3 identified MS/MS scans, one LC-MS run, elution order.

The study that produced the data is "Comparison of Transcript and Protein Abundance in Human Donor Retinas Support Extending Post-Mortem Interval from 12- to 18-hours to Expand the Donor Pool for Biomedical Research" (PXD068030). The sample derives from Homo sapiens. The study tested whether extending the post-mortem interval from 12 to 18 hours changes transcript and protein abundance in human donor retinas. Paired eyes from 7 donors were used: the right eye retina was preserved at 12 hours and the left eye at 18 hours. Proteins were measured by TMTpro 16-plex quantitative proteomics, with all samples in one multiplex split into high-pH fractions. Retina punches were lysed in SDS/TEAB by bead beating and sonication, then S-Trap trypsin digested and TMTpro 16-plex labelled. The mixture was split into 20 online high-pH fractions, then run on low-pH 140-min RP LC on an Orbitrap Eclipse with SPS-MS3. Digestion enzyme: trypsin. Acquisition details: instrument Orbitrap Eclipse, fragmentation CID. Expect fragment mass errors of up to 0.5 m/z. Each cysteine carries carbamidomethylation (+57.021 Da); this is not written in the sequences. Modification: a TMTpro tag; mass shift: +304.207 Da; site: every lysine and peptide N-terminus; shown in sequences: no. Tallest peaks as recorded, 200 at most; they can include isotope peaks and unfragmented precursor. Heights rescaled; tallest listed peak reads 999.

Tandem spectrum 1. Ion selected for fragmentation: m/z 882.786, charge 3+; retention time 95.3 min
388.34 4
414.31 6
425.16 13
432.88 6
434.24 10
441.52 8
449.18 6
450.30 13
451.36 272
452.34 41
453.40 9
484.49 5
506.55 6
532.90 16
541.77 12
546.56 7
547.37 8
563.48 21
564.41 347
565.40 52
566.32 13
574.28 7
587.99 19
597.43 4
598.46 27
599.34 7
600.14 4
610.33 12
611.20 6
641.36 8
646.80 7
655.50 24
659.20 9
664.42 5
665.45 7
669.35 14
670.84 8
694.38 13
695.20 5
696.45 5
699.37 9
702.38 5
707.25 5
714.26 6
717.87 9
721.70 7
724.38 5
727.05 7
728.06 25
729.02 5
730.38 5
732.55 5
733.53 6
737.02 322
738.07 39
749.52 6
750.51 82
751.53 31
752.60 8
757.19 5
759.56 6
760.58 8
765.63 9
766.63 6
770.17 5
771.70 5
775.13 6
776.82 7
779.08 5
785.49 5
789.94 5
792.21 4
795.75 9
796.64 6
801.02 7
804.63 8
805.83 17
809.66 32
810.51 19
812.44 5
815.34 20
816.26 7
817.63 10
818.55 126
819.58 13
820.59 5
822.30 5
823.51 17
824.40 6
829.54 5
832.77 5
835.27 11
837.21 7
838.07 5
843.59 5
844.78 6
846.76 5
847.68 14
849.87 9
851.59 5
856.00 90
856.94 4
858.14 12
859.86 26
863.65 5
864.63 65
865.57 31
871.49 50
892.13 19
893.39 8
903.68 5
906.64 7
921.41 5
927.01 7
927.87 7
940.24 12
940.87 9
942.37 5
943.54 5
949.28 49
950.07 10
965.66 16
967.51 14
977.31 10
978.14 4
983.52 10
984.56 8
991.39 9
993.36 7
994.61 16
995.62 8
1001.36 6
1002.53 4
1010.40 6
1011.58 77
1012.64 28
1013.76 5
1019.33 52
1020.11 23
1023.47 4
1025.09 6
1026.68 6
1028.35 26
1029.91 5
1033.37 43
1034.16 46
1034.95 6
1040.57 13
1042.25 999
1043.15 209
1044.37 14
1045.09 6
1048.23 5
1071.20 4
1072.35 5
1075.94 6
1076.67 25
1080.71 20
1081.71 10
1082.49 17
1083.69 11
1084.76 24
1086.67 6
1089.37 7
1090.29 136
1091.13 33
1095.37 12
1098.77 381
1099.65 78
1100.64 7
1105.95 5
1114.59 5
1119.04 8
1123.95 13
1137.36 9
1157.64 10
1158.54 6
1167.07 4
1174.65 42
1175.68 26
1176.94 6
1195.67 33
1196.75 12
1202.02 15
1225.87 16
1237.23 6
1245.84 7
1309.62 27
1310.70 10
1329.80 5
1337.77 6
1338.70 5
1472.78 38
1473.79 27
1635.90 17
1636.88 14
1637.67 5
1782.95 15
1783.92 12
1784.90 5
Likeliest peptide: ELM[Oxidation]EGSDLNYYFNWIK
Chance of being right: 99%
Lower-ranked matches: nothing close
Protein: V-type proton ATPase subunit H (ATP6V1H, Q9UI12)
Location: 154-169
Interpreted peaks:
| m/z | ion |
|---|---|
| 451.36 | y1 |
| 452.34 | y1 isotope |
| 564.41 | y2 |
| 565.40 | y2 isotope |
| 598.46 | b8++ |
| 655.50 | b9++ |
| 728.06 | b10-H2O++ |
| 737.02 | b10++ |
| 750.51 | y3 |
| 751.53 | y3 isotope |
| 818.55 | b11++ |
| 864.63 | y4 |
| 865.57 | y4 isotope |
| 1011.58 | y5 |
| 1012.64 | y5 isotope |
| 1042.25 | b14++ |
| 1098.77 | b15++ |
| 1174.65 | y6 |
| 1175.68 | y6 isotope |
| 1195.67 | b8 |
| 1196.75 | b8 isotope |
| 1309.62 | b9 |
| 1310.70 | b9 isotope |
| 1472.78 | b10 |
| 1473.79 | b10 isotope |

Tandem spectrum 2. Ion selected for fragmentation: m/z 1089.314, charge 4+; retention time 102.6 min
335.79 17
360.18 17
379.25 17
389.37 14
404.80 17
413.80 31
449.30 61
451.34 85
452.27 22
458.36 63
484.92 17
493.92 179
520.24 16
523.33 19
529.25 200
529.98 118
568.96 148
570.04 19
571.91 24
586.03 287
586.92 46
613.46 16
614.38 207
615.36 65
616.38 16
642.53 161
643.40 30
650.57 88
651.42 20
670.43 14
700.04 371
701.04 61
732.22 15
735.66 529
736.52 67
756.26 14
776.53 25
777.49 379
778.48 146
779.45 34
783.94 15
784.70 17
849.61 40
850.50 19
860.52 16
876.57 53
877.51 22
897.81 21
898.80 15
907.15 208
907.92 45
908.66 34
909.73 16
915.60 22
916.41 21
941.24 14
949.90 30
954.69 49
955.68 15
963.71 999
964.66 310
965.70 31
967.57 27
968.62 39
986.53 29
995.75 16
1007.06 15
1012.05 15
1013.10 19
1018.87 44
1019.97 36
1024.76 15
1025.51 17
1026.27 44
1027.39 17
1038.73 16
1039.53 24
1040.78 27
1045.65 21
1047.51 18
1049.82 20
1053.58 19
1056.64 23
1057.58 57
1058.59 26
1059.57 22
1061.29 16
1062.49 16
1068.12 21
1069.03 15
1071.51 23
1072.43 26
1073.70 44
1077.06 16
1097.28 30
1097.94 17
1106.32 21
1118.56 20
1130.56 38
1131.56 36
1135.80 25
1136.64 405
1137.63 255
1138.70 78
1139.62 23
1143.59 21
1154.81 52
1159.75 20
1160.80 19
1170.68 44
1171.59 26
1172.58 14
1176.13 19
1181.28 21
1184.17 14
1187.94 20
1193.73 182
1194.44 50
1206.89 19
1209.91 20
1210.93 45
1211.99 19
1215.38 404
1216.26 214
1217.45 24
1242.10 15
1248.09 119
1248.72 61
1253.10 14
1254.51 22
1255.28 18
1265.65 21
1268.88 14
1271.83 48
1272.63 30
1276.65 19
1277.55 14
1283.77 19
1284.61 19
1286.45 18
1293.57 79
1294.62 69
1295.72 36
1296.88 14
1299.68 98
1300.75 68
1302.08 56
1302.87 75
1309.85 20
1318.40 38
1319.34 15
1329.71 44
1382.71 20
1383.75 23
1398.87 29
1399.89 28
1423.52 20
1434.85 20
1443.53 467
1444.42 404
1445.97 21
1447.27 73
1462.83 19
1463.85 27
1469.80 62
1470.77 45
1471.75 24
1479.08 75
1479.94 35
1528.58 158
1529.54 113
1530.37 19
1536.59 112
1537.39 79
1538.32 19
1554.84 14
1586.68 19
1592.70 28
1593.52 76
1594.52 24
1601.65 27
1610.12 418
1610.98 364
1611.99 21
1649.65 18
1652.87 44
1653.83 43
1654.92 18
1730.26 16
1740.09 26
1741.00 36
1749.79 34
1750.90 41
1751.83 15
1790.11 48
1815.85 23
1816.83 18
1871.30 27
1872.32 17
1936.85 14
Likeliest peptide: HLDSSAAAIIDAPMDIPGLNLSQQEYYPYVYYK
Chance of being right: 99%
Lower-ranked matches: nothing close
Protein: V-type proton ATPase subunit C 1 (ATP6V1C1, P21283)
Location: 341-373
Interpreted peaks:
| m/z | ion |
|---|---|
| 451.34 | y1 |
| 452.27 | y1 isotope |
| 493.92 | b7++ |
| 529.25 | b8++ |
| 568.96 | y6++ |
| 586.03 | b9++ |
| 614.38 | y2 |
| 615.36 | y2 isotope |
| 642.53 | b10++ or a3 |
| 650.57 | y7++ |
| 700.04 | b11++ |
| 735.66 | b12++ |
| 777.49 | y3 |
| 778.48 | y3 isotope |
| 876.57 | y4 |
| 877.51 | y4 isotope |
| 907.15 | b15++ |
| 915.60 | b6 |
| 963.71 | b16++ |
| 986.53 | b7 |
| 1057.58 | b8 |
| 1058.59 | b8 isotope |
| 1097.28 | b19++ |
| 1136.64 | y6 |
| 1137.63 | y6 isotope |
| 1170.68 | b9 |
| 1171.59 | b9 isotope |
| 1215.38 | y17++ |
| 1271.83 | y18++ |
| 1299.68 | y7 |
| 1300.75 | y7 isotope |
| 1398.87 | b11 |
| 1399.89 | b11 isotope |
| 1443.53 | y21++ |
| 1469.80 | b12 |
| 1470.77 | b12 isotope |
| 1528.58 | b26++ |
| 1536.59 | y23++ |
| 1610.12 | b27++ |

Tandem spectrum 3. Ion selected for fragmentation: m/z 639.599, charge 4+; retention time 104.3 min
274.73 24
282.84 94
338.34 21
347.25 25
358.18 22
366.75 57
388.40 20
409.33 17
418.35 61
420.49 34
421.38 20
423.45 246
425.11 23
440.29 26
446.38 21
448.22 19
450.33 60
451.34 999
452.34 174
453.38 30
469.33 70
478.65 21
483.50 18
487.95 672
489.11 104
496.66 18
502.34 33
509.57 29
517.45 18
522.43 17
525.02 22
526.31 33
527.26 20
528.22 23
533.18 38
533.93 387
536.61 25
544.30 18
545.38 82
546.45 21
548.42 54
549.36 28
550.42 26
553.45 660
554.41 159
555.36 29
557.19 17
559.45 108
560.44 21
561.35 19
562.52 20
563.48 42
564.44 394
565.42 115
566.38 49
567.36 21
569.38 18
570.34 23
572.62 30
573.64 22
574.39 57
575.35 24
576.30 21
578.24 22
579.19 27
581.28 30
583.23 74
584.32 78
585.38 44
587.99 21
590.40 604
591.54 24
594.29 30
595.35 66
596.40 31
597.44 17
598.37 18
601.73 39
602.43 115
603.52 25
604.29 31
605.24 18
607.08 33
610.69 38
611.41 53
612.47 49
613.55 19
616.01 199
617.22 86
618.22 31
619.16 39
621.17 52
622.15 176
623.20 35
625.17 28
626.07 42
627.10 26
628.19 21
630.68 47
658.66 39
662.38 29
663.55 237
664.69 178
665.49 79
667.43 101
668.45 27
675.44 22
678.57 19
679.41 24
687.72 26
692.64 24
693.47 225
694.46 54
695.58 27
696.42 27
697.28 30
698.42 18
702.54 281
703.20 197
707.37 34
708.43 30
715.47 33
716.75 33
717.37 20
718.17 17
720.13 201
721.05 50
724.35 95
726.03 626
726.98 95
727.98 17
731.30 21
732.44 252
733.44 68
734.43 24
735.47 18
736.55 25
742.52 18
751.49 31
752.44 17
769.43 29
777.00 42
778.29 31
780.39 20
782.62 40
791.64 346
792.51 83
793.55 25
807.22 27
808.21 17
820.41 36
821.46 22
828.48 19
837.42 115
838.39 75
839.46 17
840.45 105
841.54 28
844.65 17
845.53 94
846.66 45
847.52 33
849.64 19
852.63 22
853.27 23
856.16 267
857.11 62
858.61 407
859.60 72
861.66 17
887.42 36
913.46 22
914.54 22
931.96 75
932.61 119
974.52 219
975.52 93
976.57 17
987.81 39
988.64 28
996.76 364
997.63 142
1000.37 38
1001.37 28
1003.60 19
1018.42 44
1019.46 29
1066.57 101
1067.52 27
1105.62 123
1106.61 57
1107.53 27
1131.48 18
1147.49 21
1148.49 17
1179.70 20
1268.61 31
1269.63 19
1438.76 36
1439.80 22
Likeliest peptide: IAQDLEMYGINYFEIK
Chance of being right: 99%
Lower-ranked matches: nothing close
Protein: Ezrin (EZR, P15311)
Location: 194-209
Interpreted peaks:
| m/z | ion |
|---|---|
| 282.84 | y2++ |
| 418.35 | b1 |
| 423.45 | b5++ |
| 451.34 | y1 |
| 452.34 | y1 isotope |
| 487.95 | b6++ |
| 553.45 | b7++ |
| 559.45 | y6++ |
| 564.44 | y2 |
| 565.42 | y2 isotope |
| 616.01 | y7++ |
| 663.55 | b9++ |
| 693.47 | y3 |
| 694.46 | y3 isotope |
| 720.13 | b10++ |
| 726.03 | y9++ |
| 732.44 | b4 |
| 733.44 | b4 isotope |
| 791.64 | y10++ |
| 840.45 | y4 |
| 841.54 | y4 isotope |
| 845.53 | b5 |
| 846.66 | b5 isotope |
| 856.16 | y11++ |
| 858.61 | b12++ |
| 974.52 | b6 |
| 975.52 | b6 isotope |
| 996.76 | b14++ |
| 1105.62 | b7 |
| 1106.61 | b7 isotope |
| 1268.61 | b8 |
| 1269.63 | b8 isotope |
| 1438.76 | b10 |
| 1439.80 | b10 isotope |